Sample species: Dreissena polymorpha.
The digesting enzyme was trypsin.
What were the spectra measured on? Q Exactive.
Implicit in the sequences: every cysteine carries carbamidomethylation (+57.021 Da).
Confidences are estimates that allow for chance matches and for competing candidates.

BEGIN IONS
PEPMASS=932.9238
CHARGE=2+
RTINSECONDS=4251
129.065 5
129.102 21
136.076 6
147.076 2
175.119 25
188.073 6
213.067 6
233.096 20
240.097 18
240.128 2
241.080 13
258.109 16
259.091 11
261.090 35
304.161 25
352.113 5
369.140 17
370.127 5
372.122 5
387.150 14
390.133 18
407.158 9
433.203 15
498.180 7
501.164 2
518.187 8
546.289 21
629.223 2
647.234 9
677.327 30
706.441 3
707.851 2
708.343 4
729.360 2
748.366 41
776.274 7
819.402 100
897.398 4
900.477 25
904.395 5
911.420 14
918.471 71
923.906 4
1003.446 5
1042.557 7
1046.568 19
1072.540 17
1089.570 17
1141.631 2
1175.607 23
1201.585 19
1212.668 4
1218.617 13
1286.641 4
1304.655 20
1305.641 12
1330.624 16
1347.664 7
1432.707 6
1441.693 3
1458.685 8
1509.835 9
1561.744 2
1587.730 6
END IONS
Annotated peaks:
- y1, 175.119
- y2, 304.161
- y3, 433.203
- y4, 546.289
- y5, 677.327
- y6, 748.366
- y7, 819.402
- y8, 918.471
- y9, 1089.570
- y10, 1218.617
- y11, 1347.664
- b2, 261.090
- b3, 390.133
- b4, 518.187
- b5, 647.234
- b6, 776.274
- y9-17, 1072.540
- y10-17, 1201.585
- y11-17, 1330.624
- y12-17, 1458.685
- y12-18^2+, 729.360
- y13-17, 1587.730
- b3-18, 372.122
- b4-17, 501.164
- b5-18, 629.223
- a2, 233.096
- int(EQ-18), 240.097
- int(EE-18), 241.080
- int(EQ), 258.109
- int(EE), 259.091
- int(EEQ-18), 369.140
- int(EEQ), 387.150
Proposed peptide: MEEQEEK[Carbamyl]VAAMLEER, probability 90%
Bonds covered: 13 of 14; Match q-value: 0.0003; Taxon: Dreissena polymorpha; Stretches of unproven order: M1-E2